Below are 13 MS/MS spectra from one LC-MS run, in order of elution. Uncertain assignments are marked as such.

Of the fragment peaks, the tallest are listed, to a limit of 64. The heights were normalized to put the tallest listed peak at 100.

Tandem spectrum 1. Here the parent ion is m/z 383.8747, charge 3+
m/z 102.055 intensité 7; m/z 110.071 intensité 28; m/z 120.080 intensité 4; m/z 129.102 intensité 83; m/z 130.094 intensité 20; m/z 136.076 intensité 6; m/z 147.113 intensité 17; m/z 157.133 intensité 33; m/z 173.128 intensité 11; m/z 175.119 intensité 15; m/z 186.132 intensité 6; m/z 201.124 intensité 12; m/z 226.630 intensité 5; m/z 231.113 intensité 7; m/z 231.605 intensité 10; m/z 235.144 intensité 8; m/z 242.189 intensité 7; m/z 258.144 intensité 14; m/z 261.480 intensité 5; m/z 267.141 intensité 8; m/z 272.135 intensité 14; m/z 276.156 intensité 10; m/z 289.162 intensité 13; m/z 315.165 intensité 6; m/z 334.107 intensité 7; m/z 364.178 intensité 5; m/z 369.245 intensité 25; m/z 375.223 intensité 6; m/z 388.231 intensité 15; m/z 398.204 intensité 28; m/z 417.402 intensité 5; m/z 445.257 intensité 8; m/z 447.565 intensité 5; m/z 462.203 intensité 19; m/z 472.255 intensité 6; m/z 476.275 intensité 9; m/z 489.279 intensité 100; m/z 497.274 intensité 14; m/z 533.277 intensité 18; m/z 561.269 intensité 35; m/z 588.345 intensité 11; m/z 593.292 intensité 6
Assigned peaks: y1 = 175.119, y2 = 289.162, y3 = 388.231, y4 = 489.279, y5 = 588.345, b3 = 315.165, b4 = 462.203, b4^2 = 231.605, b5 = 561.269, y2-NH3 = 272.135, y4-NH3 = 472.255, b4-CH4SO = 398.204, b5-CH4SO = 497.274, a5 = 533.277, internal DAM[+15.9949] = 334.107
Candidate: KDAM[+15.9949]VVTVNR at M+1
ID confidence: 99%
Modifications: oxidation on M4 | Molecular formula: C47H85N15O16S | Theoretical neutral mass: 1147.6019 Da | Matched intensity: 47% | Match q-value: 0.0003 | Order taken from the database: K1-A3

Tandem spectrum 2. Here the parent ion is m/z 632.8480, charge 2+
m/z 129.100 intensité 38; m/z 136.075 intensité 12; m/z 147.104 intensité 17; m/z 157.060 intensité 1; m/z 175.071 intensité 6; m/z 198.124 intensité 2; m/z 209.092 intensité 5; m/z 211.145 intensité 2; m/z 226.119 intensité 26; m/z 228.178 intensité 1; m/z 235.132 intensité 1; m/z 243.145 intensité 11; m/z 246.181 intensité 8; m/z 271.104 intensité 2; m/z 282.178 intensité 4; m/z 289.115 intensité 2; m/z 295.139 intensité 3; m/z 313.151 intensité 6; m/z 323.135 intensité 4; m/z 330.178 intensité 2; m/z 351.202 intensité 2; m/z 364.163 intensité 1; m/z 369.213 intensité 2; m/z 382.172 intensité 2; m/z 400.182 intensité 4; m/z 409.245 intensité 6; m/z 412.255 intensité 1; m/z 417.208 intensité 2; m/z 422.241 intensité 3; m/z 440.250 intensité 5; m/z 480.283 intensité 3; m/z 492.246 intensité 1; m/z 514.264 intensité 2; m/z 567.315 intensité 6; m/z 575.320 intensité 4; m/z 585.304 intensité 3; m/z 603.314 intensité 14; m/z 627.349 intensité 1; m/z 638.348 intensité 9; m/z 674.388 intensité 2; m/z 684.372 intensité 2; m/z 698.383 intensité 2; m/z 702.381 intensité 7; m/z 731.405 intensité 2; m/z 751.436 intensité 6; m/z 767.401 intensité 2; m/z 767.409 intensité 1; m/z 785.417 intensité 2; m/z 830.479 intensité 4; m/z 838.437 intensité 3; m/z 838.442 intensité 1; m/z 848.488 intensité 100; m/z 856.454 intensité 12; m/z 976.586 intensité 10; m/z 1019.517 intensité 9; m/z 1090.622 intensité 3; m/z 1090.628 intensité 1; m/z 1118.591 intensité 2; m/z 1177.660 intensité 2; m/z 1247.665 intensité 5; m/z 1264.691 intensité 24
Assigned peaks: y2 = 246.181, y3 = 409.245, y4 = 480.283, y5 = 567.315, y6 = 638.348, y7 = 751.436, y8 = 848.488, y9 = 976.586, y10 = 1090.628, y11 = 1177.660, b2 = 175.071, b3 = 289.115, b4 = 417.208, b5 = 514.264, b6 = 627.349, b7 = 698.383, b8 = 785.417, b9 = 856.454, b10 = 1019.517, b11 = 1118.591, y8-H2O = 830.479, b2-H2O = 157.060, b3-H2O = 271.104, b4-NH3 = 400.182, b8-H2O = 767.401, b9-H2O = 838.442, prec = 1264.691, internal PL = 211.145, internal NK = 243.145, internal SNK = 330.178, internal PLAS = 369.213, internal PLASA = 440.250, internal PLASAY = 603.314, Imm-Y = 136.075
Candidate: SSNKPLASAYVK
ID confidence: 99%
Modifications: none | Molecular formula: C56H93N15O18 | Theoretical neutral mass: 1263.6823 Da | Error: -0.7 ppm | Matched intensity: 65% | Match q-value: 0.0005 | Termini: one end was not made by the enzyme | Order taken from the database: none

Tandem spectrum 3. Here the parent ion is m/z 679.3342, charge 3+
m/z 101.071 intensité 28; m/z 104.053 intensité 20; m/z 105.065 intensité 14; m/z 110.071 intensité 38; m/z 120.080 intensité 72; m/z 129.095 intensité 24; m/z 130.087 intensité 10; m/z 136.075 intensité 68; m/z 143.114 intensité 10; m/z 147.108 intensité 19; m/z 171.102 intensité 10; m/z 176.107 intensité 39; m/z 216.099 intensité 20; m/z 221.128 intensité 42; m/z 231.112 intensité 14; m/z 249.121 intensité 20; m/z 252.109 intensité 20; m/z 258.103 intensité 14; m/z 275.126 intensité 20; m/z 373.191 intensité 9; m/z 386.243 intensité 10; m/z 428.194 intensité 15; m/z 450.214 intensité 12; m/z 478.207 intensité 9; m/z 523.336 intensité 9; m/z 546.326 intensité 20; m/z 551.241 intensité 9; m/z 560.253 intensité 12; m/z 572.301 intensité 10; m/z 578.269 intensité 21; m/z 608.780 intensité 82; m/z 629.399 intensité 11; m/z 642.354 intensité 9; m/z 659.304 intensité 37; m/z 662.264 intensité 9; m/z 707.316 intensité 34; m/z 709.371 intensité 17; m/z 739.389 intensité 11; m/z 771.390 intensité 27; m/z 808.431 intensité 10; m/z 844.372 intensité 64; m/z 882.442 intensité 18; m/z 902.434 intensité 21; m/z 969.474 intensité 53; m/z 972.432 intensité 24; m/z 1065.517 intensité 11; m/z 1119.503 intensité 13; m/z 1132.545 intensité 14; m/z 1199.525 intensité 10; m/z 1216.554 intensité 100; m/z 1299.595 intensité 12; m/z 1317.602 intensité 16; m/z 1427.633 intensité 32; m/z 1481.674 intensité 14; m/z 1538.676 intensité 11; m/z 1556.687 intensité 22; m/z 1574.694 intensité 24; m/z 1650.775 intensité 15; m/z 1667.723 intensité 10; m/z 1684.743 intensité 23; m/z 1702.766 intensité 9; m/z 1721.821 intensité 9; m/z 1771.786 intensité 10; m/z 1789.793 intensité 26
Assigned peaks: y4 = 386.243, y6 = 572.301, y7 = 709.371, y8 = 808.431, y10 = 1065.517, b2 = 275.126, b14 = 1650.775, b15 = 1721.821, y1-NH3 = 130.087, Imm-Q = 101.071, Imm-H = 110.071
Candidate: HHLVQNNQEQVHADAPAK
ID confidence: 70%
Next best: none of these [30%]

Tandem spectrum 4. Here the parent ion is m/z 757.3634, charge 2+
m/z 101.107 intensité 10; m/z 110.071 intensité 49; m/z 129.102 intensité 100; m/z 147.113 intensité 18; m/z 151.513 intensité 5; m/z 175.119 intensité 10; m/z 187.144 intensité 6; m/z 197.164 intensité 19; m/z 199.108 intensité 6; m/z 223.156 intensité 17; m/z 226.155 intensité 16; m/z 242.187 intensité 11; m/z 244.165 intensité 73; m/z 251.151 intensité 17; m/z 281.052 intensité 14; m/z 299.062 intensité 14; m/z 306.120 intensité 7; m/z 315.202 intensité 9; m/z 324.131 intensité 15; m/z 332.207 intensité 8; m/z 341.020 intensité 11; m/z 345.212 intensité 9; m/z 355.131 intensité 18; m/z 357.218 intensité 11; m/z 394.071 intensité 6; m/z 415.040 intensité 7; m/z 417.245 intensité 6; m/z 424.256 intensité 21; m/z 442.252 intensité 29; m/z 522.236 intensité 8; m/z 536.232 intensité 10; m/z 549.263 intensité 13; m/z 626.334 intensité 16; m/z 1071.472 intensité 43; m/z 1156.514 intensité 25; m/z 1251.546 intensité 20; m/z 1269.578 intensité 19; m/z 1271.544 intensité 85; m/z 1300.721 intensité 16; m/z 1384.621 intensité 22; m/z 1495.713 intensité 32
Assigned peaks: y1 = 147.113, y2 = 244.165, y3 = 345.212, y10 = 1156.514, y11 = 1271.544, y12 = 1384.621, b2 = 242.187, b3 = 357.218, b9 = 1071.472, b9^2 = 536.232, b11 = 1269.578, y1-H2O = 129.102, y2-H2O = 226.155, y4-H2O = 424.256, b11-H2O = 1251.546, a1 = 101.107, internal PT = 199.108, internal EGH-H2O = 306.120, internal EGH = 324.131, internal DC[+45.9877]E = 394.071, Imm-H = 110.071
Candidate: KIDC[+45.9877]ELEGHPTPK at M+1
ID confidence: 99%
Modifications: methylthio (MMTS) blocking on C4 | Molecular formula: C64H105N17O21S2 | Theoretical neutral mass: 1511.7112 Da | Matched intensity: 68% | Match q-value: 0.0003 | Order taken from the database: C4-H9

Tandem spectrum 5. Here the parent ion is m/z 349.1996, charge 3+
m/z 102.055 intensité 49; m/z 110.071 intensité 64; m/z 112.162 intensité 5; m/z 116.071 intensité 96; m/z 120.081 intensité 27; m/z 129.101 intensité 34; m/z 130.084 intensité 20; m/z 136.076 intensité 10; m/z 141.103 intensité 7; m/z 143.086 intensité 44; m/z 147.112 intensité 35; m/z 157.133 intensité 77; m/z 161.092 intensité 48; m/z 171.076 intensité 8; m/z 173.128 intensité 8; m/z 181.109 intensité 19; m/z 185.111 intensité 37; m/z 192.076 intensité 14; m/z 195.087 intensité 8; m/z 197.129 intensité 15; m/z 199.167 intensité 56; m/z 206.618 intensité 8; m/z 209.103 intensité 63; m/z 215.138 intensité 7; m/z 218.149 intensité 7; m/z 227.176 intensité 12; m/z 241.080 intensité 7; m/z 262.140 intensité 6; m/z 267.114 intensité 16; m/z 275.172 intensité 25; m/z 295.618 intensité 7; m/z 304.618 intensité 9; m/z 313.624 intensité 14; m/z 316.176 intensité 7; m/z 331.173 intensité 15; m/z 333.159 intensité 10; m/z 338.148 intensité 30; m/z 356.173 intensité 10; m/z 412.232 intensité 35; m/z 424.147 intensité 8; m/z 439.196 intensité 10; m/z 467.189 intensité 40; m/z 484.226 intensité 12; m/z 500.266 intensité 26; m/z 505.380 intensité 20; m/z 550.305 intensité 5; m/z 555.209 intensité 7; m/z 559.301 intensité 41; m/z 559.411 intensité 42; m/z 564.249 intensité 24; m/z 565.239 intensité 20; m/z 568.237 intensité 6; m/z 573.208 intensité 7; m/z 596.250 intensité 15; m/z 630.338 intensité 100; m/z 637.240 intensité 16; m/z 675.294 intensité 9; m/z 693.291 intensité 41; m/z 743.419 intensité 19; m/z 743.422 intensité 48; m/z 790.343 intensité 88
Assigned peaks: y1 = 147.112, y2 = 218.149, y3 = 275.172, y4 = 412.232, y4^2 = 206.618, y5 = 559.301, y6 = 630.338, y7 = 743.419, y1-H2O = 129.101, y1-NH3 = 130.084, b2-H2O = 171.076, a2 = 161.092, internal AFH = 356.173, Imm-H = 110.071, Imm-F = 120.081
Candidate: STLLAFHGAK at M+1
ID confidence: 99%
Modifications: none | Molecular formula: C48H77N13O13 | Theoretical neutral mass: 1043.5764 Da | Matched intensity: 31% | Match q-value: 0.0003 | Order taken from the database: S1-L3

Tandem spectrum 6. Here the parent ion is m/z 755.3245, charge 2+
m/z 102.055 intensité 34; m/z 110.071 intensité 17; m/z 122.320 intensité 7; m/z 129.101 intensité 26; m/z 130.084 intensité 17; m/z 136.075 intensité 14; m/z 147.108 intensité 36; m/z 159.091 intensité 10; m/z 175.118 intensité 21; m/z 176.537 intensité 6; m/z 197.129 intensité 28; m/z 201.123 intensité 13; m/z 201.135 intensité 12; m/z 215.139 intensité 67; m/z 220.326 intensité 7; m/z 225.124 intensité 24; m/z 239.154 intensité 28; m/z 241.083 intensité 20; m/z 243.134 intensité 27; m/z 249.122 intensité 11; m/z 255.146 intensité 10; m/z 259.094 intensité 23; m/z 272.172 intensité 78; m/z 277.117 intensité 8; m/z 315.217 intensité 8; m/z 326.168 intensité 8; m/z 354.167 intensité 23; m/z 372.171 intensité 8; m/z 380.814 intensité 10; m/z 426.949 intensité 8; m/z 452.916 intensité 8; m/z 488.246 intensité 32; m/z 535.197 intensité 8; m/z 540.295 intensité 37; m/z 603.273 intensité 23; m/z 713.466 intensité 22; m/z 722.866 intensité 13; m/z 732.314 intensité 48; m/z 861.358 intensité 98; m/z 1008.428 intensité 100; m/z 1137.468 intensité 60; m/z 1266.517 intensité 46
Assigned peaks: y1 = 175.118, y2 = 272.172, y4 = 488.246, y5 = 603.273, y6 = 732.314, y7 = 861.358, y8 = 1008.428, y9 = 1137.468, y10 = 1266.517, b2 = 243.134, b3 = 372.171, y2-NH3 = 255.146, b2-H2O = 225.124, b3-H2O = 354.167, a1 = 102.055, a2 = 215.139, internal EE-H2O = 241.083, internal EF-CO = 249.122, internal EE = 259.094, internal EF = 277.117
Candidate: ELEEFEEDSEPR at M+1
ID confidence: 99%
Modifications: none | Molecular formula: C63H93N15O28 | Theoretical neutral mass: 1507.6314 Da | Matched intensity: 69% | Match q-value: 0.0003 | Order taken from the database: E1-L2, S9-E10

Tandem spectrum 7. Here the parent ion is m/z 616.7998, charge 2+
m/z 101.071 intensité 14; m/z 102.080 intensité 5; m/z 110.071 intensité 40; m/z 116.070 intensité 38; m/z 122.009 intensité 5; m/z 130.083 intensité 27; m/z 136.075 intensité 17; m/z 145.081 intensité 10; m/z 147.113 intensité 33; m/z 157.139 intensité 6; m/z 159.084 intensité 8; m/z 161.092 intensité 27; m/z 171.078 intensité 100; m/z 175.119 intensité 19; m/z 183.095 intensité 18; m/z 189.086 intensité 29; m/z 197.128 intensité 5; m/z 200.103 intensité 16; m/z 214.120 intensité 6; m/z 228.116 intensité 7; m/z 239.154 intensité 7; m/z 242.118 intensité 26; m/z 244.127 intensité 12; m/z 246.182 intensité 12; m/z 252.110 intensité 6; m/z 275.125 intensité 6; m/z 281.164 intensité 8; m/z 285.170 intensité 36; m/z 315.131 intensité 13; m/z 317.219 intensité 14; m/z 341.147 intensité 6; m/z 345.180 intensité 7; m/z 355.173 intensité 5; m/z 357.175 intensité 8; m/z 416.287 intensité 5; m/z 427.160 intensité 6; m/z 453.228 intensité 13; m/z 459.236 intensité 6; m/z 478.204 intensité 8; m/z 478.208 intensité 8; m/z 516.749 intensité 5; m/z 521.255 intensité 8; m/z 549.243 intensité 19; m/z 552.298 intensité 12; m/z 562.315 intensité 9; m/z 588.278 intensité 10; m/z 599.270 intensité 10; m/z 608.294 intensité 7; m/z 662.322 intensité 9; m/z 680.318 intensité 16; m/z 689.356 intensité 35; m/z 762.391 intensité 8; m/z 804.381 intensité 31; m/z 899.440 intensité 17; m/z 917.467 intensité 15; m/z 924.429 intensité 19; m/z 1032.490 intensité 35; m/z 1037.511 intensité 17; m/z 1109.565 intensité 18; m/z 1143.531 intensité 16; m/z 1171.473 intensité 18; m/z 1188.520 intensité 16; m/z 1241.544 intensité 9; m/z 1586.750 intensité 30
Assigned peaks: y1 = 175.119, y3 = 453.228, y4 = 552.298, y5 = 689.356, y5^2 = 345.180, y6 = 804.381, y7 = 917.467, y7^2 = 459.236, y8 = 1032.490, y8^2 = 516.749, b2 = 200.103, b3 = 315.131, y9-NH3 = 1143.531, internal QDL = 357.175, Imm-Q = 101.071, Imm-H = 110.071
Candidate: AQDLDHVMFR at M+1
ID confidence: 99%
Modifications: none | Molecular formula: C53H82N16O16S | Theoretical neutral mass: 1230.5815 Da | Matched intensity: 27% | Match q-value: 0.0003 | Order taken from the database: A1-Q2, M8-F9

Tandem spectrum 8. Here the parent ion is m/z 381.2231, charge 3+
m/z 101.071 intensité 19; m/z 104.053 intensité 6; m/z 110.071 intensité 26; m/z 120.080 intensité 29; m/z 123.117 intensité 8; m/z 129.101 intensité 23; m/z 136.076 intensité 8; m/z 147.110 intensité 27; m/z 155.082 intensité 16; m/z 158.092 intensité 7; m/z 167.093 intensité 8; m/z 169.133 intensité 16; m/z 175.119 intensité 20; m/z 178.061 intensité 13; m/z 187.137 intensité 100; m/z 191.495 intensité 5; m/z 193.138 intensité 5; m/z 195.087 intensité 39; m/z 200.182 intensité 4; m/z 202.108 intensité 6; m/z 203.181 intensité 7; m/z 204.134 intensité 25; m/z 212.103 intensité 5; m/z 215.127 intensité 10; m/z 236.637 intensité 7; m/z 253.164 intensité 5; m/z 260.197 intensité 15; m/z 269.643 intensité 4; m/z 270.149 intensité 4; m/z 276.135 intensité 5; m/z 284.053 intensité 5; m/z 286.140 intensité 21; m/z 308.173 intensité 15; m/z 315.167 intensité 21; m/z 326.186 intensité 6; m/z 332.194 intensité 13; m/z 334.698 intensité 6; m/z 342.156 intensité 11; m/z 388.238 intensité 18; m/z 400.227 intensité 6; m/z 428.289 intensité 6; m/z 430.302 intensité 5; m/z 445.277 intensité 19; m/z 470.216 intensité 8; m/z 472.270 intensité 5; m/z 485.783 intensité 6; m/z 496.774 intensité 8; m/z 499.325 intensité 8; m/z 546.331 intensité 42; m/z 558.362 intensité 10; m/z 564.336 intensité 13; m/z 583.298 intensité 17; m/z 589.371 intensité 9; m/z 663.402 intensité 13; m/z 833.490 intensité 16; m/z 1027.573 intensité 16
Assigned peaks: y1 = 147.110, y2 = 204.134, y3 = 332.194, y4 = 445.277, y5 = 558.362, y7 = 833.490, y8^2 = 485.783, y9 = 1027.573, b3 = 308.173, b5 = 583.298, y1-H2O = 129.101, y3-NH3 = 315.167, internal GHF = 342.156, internal GHFQ = 470.216, Imm-Q = 101.071, Imm-H = 110.071, Imm-F = 120.080
Candidate: IGHFQLLQGK at M+1
ID confidence: 99%
Modifications: none | Molecular formula: C53H85N15O13 | Theoretical neutral mass: 1139.6451 Da | Matched intensity: 38% | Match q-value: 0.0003 | Order taken from the database: F4-Q5

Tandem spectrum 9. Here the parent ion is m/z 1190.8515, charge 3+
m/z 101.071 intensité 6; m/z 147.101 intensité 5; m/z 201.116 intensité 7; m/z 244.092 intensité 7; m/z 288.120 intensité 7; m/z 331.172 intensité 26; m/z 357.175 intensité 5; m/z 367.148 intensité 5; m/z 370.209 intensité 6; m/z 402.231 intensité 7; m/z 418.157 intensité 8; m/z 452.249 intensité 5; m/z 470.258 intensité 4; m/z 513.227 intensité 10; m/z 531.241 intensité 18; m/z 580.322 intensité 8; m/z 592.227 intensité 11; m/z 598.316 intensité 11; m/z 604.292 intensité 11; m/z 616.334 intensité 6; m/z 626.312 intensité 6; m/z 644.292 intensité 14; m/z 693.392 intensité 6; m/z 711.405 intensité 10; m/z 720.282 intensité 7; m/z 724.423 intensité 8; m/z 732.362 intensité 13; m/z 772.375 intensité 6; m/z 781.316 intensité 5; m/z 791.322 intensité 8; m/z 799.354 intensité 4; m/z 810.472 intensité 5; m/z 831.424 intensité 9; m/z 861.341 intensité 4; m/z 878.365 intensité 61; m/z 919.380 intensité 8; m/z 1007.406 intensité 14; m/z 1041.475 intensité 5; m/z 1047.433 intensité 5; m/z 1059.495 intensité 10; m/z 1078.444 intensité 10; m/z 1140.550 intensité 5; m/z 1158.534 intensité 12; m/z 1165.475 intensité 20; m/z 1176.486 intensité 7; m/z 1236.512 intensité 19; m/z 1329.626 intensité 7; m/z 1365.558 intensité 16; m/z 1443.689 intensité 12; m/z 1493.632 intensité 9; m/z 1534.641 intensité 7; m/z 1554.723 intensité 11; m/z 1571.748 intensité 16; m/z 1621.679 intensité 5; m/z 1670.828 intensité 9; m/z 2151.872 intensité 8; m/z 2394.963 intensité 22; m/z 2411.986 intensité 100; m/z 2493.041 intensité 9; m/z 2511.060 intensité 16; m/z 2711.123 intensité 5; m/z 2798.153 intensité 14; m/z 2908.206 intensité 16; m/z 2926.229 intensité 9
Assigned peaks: y3 = 367.148, y6 = 781.316, y7 = 878.365, y8 = 1007.406, y9 = 1078.444, y10 = 1165.475, y11 = 1236.512, y12 = 1365.558, y14 = 1621.679, y19 = 2151.872, y21 = 2411.986, y22 = 2511.060, y24 = 2711.123, y25 = 2798.153, y26 = 2926.229, b5 = 531.241, b10 = 1059.495, y7-NH3 = 861.341, y21-NH3 = 2394.963, y22-H2O = 2493.041, y26-H2O = 2908.206, b5-H2O = 513.227, b6-H2O = 626.312, b10-H2O = 1041.475, b11-H2O = 1140.550, internal DQ = 244.092, internal SAE = 288.120, internal DQI = 357.175, internal QIQ = 370.209, internal SSDQ = 418.157, internal PYSED = 592.227, internal PYSEDQ = 720.282, Imm-Q = 101.071
Candidate: LSSDQIQSAEVPYSEDQAQQEASAEPHNYC[+45.9877]AK at M+1
ID confidence: 99%
Modifications: methylthio (MMTS) blocking on C30 | Molecular formula: C148H225N41O58S2 | Theoretical neutral mass: 3568.5359 Da | Matched intensity: 63% | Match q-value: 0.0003 | Order taken from the database: L1-Q5, A9-E10, P12-Y13, S14-A18, H27-Y29, C30-K32

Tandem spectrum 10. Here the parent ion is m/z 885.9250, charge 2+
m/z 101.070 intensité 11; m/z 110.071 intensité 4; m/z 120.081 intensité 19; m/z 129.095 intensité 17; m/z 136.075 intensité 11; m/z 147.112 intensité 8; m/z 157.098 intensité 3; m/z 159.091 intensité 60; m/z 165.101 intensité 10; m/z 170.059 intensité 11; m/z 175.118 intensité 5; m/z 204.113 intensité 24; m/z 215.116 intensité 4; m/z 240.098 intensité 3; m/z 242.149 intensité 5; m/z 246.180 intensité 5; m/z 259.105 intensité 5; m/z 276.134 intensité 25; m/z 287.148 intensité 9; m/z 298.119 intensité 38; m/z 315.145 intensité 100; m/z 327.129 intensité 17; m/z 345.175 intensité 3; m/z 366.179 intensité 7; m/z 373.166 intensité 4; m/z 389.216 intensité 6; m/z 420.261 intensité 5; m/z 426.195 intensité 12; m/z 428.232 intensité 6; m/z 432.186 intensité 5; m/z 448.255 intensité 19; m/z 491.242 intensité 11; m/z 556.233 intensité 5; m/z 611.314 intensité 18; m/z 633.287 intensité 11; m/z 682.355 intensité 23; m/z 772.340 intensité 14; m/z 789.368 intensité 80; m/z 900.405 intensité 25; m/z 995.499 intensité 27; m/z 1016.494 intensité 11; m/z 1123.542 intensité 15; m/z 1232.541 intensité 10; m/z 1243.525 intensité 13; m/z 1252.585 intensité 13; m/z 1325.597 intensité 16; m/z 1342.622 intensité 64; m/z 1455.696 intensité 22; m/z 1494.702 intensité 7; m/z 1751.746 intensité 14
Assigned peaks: y1 = 147.112, y2 = 246.180, y8 = 995.499, y10 = 1123.542, y11 = 1252.585, y13 = 1494.702, b2 = 276.134, b3 = 389.216, b2-NH3 = 259.105, Imm-Q = 101.070, Imm-H = 110.071, Imm-F = 120.081, Imm-W = 159.091
Candidate: FQLEEGAPVWHDDVK at M+1
ID confidence: 99%
Modifications: none | Molecular formula: C81H116N20O25 | Theoretical neutral mass: 1768.8420 Da | Matched intensity: 24% | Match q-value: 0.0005 | Order taken from the database: F1-Q2, G6-A7, P8-D13

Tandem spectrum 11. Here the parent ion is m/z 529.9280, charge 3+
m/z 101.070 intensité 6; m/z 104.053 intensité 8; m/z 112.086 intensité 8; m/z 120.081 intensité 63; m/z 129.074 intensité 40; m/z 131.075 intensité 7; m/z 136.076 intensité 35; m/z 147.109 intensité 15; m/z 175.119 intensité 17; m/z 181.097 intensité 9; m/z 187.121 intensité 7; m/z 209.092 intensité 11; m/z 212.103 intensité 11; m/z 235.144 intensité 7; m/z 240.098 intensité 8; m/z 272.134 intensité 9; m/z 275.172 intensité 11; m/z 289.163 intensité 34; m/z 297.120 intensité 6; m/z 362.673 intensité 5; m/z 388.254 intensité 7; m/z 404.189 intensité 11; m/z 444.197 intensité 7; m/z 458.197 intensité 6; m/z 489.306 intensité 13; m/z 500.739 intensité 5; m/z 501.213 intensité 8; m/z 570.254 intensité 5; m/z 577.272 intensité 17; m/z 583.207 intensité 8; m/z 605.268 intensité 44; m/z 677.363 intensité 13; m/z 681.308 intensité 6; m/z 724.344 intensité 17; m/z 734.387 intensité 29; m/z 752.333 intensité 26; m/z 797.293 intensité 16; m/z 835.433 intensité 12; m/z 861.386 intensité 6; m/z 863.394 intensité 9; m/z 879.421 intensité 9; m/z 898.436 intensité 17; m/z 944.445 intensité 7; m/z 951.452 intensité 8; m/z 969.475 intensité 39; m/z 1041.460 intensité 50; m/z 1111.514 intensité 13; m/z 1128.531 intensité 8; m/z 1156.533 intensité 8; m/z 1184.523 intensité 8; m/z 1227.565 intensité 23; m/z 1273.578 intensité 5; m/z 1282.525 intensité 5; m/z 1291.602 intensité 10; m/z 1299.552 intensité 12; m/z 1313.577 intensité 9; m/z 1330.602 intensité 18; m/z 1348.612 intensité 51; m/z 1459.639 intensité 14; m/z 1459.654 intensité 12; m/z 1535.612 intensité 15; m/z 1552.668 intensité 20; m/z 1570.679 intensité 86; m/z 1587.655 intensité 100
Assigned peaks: y3 = 275.172, y4 = 388.254, y5 = 489.306, y7 = 677.363, y8 = 734.387, y9 = 835.433, b2 = 272.134, b4 = 458.197, b5 = 605.268, b6 = 752.333, a5 = 577.272, a6 = 724.344, Imm-M = 104.053, Imm-R-NH3 = 112.086, Imm-F = 120.081
Candidate: DREGFFTGGMTLGAK at M+1
ID confidence: 99%
Modifications: none | Molecular formula: C69H107N19O22S | Theoretical neutral mass: 1585.7559 Da | Matched intensity: 25% | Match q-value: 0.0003 | Order taken from the database: D1-R2, E3-G4, G9-M10, G13-K15

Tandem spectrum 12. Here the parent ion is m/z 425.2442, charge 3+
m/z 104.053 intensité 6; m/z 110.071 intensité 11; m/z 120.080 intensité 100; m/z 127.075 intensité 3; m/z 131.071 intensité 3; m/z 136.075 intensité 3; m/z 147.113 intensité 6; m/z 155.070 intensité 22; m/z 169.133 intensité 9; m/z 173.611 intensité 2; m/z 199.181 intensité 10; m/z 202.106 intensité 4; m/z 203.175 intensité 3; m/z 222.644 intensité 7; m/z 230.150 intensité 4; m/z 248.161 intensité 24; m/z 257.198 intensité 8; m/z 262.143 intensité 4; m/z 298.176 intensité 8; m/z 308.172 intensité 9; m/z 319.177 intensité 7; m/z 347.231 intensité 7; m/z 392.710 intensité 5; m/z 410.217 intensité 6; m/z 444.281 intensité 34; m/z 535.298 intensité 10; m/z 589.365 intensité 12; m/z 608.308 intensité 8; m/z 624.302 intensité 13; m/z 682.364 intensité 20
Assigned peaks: y1 = 147.113, y2 = 248.161, y3 = 347.231, y4 = 444.281, y4^2 = 222.644, b3 = 308.172, b5 = 535.298, b6 = 682.364, y2-H2O = 230.150, internal PVT = 298.176, Imm-H = 110.071, Imm-F = 120.080
Candidate: GLHLNFFPVTK at M+1
ID confidence: 99%
Modifications: none | Molecular formula: C62H93N15O14 | Theoretical neutral mass: 1271.7026 Da | Matched intensity: 65% | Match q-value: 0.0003 | Order taken from the database: G1-H3, L4-N5

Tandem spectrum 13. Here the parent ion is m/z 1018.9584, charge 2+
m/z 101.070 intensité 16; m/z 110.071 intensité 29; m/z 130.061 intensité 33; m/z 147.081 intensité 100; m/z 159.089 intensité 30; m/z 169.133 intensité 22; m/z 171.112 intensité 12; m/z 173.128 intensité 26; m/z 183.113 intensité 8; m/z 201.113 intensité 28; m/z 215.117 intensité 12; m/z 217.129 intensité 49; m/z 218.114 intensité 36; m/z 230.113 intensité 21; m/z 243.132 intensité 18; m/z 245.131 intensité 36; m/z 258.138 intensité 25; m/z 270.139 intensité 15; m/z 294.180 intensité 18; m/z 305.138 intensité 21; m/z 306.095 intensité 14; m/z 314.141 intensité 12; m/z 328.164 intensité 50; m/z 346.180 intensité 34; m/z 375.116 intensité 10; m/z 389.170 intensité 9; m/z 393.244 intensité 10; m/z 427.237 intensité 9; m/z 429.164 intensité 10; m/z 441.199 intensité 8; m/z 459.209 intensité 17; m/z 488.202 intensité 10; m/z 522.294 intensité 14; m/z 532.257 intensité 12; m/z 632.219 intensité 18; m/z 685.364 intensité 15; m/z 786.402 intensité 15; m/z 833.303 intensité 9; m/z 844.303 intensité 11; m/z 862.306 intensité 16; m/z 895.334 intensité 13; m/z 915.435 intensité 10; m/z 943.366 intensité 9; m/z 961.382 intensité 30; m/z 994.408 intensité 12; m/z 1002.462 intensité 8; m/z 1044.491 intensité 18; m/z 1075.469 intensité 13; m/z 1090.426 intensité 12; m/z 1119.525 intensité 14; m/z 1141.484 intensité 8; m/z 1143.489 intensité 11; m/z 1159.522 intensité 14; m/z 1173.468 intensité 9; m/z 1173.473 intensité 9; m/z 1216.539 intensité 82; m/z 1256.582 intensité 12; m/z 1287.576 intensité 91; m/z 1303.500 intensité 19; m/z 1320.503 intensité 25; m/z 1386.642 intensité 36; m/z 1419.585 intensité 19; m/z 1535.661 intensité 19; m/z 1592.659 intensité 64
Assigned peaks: y2 = 218.114, b2 = 243.132, b4 = 459.209, b7 = 833.303, b8 = 961.382, b9 = 1090.426, b11 = 1320.503, b12 = 1419.585, b4-H2O = 441.199, b8-H2O = 943.366, b10-H2O = 1173.468, b11-NH3 = 1303.500, Imm-Q = 101.070
Candidate: IESEPC[+45.9877]QQETEVLSLSAQ
ID confidence: 90%
Modifications: methylthio (MMTS) blocking on C6 | Molecular formula: C83H137N21O34S2 | Theoretical neutral mass: 2035.9078 Da | Error: -2.7 ppm | Matched intensity: 16% | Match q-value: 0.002 | Termini: one end was not made by the enzyme | Order taken from the database: I1-E2, S3-E4, P5-Q7, T10-E11, L13-S16, A17-Q18

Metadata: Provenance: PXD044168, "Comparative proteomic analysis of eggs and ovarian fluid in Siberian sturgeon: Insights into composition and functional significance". This one is from Acipenser baerii. Enzymatic digestion was performed using trypsin. These spectra were measured on Orbitrap Exploris 480.